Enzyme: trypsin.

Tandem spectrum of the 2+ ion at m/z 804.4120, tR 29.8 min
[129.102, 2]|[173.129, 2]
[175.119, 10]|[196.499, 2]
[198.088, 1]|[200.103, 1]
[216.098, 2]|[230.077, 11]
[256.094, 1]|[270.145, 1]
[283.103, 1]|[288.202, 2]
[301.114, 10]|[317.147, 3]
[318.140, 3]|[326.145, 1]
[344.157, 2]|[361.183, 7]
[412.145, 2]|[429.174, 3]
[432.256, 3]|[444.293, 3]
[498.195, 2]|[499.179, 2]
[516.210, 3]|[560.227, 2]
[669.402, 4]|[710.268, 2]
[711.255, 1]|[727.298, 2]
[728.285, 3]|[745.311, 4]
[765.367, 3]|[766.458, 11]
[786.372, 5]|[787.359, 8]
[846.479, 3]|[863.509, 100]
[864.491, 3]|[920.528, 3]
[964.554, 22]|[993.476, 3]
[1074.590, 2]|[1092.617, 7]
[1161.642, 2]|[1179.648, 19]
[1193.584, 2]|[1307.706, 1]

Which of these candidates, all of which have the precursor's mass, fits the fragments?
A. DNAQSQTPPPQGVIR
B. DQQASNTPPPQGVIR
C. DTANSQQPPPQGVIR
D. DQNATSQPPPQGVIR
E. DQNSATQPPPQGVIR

A, namely DNAQSQTPPPQGVIR.

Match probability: 0.99
Peaks accounted for:
* 175.119 = y1
* 198.088 = internal QS-H2O
* 200.103 = internal AQ
* 216.098 = internal QS
* 230.077 = b2
* 283.103 = b3-H2O
* 288.202 = y2
* 301.114 = b3
* 317.147 = internal SQT
* 326.145 = internal QSQ-H2O
* 344.157 = internal QSQ
* 412.145 = b4-NH3
* 429.174 = b4
* 432.256 = y8²⁺
* 444.293 = y4
* 498.195 = b5-H2O
* 499.179 = b5-NH3
* 516.210 = b5
* 669.402 = y6
* 727.298 = b7-H2O
* 728.285 = b7-NH3
* 745.311 = b7
* 766.458 = y7
* 846.479 = y8-NH3
* 863.509 = y8
* 964.554 = y9
* 1092.617 = y10
* 1161.642 = y11-H2O
* 1179.648 = y11
* 1307.706 = y12